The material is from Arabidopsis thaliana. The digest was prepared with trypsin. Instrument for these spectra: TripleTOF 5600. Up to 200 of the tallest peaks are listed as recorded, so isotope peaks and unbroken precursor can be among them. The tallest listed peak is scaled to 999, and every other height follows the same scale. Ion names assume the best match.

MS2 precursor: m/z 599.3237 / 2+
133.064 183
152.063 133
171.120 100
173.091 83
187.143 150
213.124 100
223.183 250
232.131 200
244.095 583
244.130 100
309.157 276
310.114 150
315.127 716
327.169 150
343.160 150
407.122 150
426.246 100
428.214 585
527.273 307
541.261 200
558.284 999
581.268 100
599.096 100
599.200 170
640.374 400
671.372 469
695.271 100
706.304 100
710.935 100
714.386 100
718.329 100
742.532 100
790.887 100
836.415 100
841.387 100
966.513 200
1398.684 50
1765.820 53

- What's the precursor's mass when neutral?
  1196.633 Da [(m/z − 1.00728) × 2].

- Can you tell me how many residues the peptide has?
  Residue count: 11.

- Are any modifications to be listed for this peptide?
  No, none to report.

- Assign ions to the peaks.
  y2 = 232.131 | b2 = 244.095 | internal PTQ-H2O = 309.157 | b3 = 315.127 | internal PTQ = 327.169 | y3-NH3 = 343.160 | b4 = 428.214 | b5 = 527.273 | y5-NH3 = 541.261 | y5 = 558.284 | b6 = 640.374 | y6 = 671.372 | b9 = 966.513

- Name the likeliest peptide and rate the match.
  NEAIVIPTQVN (prob. 99%)

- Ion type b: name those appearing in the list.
  b2, b3, b4, b5, b6 and b9.

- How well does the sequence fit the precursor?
  That is an error of -6.1 ppm, since the calculated m/z is 599.3273.